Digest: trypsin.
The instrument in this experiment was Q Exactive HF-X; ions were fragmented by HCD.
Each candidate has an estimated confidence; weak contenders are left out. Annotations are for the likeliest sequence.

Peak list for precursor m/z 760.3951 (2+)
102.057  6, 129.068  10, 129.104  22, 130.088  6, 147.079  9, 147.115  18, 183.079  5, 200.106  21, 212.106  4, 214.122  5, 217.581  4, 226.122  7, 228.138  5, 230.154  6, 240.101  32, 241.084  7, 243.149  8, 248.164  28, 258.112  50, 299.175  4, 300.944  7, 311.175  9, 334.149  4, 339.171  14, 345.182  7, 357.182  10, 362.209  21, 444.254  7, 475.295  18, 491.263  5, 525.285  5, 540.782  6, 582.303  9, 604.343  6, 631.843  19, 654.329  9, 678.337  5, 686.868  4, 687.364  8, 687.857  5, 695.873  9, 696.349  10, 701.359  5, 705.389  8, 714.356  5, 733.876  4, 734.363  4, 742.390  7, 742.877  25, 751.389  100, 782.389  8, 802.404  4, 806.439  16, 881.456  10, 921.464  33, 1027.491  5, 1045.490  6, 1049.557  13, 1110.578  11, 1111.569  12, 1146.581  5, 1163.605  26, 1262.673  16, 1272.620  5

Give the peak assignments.
147.12 [y(1)]; 248.16 [y(2)]; 362.21 [y(3)]; 475.30 [y(4)]; 604.34 [y(5)]; 705.39 [y(6)]; 806.44 [y(7)]; 921.46 [y(8)]; 1049.56 [y(9)]; 525.29 [y(9)^2+]; 1163.61 [y(10)]; 582.30 [y(10)^2+]; 1262.67 [y(11)]; 631.84 [y(11)^2+]; 695.87 [y(12)^2+]; 258.11 [b(2)]; 357.18 [b(3)]; 714.36 [b(6)]; 1045.49 [b(9)]; 1272.62 [b(11)]; 129.10 [y(1)-H2O]; 130.09 [y(1)-NH3]; 230.15 [y(2)-H2O]; 345.18 [y(3)-NH3]; 1146.58 [y(10)-NH3]; 686.87 [y(12)-H2O^2+]; 240.10 [b(2)-H2O]; 241.08 [b(2)-NH3]; 339.17 [b(3)-H2O]; 1027.49 [b(9)-H2O]; 678.34 [b(12)-H2O^2+]; 102.06 [a(1)]; 751.39 [precursor-H2O^2+]; 214.12 [internal VN]; 228.14 [internal QV]; 243.15 [internal NK]

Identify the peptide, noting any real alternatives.
EQVNKDTTELNTK, probability 99%

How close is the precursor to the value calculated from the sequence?
Referenced to the computed m/z of 760.3836, the error is +15.2 ppm.

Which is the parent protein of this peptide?
3D domain-containing protein (RAK27_02780, A0AAW9JVB1, Carnobacterium maltaromaticum), residues 175 to 187.